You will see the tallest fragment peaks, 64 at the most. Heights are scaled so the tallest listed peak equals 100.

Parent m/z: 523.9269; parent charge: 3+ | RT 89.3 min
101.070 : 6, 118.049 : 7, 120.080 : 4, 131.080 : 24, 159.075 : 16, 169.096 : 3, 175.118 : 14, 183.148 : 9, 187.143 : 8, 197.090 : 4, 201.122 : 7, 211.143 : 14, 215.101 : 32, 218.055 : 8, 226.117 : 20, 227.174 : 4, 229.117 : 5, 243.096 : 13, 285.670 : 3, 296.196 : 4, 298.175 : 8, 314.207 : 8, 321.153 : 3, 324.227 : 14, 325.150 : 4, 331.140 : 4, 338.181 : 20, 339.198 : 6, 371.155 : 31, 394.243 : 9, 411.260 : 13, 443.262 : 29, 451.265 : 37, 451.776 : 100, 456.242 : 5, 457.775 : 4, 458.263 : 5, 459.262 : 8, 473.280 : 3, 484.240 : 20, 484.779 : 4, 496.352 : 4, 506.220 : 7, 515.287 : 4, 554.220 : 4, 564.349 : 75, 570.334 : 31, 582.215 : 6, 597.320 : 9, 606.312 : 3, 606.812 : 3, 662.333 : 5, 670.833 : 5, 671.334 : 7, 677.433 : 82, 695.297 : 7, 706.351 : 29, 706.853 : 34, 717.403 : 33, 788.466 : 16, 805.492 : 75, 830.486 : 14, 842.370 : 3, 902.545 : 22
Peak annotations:
mz,ion
175.118,y1 +R
473.280,y4 +ANL
570.334,y5 +P
285.670,y5++
717.403,y6 +F
830.486,y7 +I
606.312,y10++ +EDH
670.833,y11++ +E
706.351,y12++ +A
159.075,b2 +SA
131.080,a2
120.080,immonium F
606.812,y10++ isotope
671.334,y11++ isotope
706.853,y12++ isotope
Suggested sequence: SAAEEDHIFPANLR - 99%
Modifications: none; Molecular formula: C68H104N20O23; Matched intensity: 22%; Bonds covered: 8 of 13; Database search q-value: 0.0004; Measured neutral mass: 1568.759 Da

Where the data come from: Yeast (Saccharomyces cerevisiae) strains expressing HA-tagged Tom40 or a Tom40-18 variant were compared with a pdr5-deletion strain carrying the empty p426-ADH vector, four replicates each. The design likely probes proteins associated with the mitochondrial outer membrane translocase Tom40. Experimental condition: organism: Saccharomyces cerevisiae. Proteolysis was carried out with trypsin. Fragmentation method: HCD.